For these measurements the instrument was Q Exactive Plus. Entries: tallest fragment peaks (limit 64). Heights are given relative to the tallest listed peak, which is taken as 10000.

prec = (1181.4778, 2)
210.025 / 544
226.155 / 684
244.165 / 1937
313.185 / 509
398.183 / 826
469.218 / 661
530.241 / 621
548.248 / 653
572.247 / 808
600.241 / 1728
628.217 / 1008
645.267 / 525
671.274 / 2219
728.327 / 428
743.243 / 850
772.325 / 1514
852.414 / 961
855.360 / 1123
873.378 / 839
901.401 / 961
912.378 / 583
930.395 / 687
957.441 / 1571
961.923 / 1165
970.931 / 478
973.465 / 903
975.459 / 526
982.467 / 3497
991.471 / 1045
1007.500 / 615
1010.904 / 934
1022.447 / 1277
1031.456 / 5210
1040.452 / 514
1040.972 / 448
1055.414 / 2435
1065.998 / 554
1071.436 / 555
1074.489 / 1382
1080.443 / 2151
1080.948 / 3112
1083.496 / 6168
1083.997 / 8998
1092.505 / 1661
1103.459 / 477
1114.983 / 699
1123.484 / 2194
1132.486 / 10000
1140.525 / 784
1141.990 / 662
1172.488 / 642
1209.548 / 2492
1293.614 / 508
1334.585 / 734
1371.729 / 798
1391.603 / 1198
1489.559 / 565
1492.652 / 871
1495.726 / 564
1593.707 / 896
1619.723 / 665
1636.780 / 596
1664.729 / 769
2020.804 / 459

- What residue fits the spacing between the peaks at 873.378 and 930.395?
  The observed gap, 57.017, agrees with the residue mass of glycine (G), 57.021.

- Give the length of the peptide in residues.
  21 residues long.

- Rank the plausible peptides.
  SDPYHATTGPLS[Phospho]PSKDC[Carbamidomethyl]GS[Phospho]PK (firm)

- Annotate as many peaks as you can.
  244.17  y2
628.22  y5
743.24  y6
1055.41  y9
1489.56  y13
1080.44  y19(2+)
600.24  b5
671.27  b6
772.33  b7
873.38  b8
930.40  b9
1140.53  b11
1619.72  b15
226.16  y2-H2O
313.19  y3-H3PO4
530.24  y5-H3PO4
645.27  y6-H3PO4
957.44  y9-H3PO4
1334.59  y12-H3PO4
1391.60  y13-H3PO4
1492.65  y14-H3PO4
1593.71  y15-H3PO4
1664.73  y16-H3PO4
901.40  y17-H3PO4(2+)
1031.46  y19-H3PO4(2+)
1071.44  y19-H2O(2+)
855.36  b8-H2O
912.38  b9-H2O
1209.55  b12-H3PO4
1636.78  b16-H3PO4
2020.80  b19-H3PO4
1010.90  b19-H3PO4(2+)
572.25  a5
1132.49  parent-H3PO4(2+)
1172.49  parent-H2O(2+)
398.18  int PYH
469.22  int PYHA
1080.95  y19(2+) 13C

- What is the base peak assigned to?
  m/z 1132.486 = parent-H3PO4(2+); the whole peptide after loss of phosphoric acid.

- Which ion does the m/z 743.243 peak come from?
  m/z 743.243 is identified as y6, representing the last 6 residues (DCGSPK), charge 1+.

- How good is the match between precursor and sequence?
  Theory gives m/z 1181.4766; the error is then +1.1 ppm.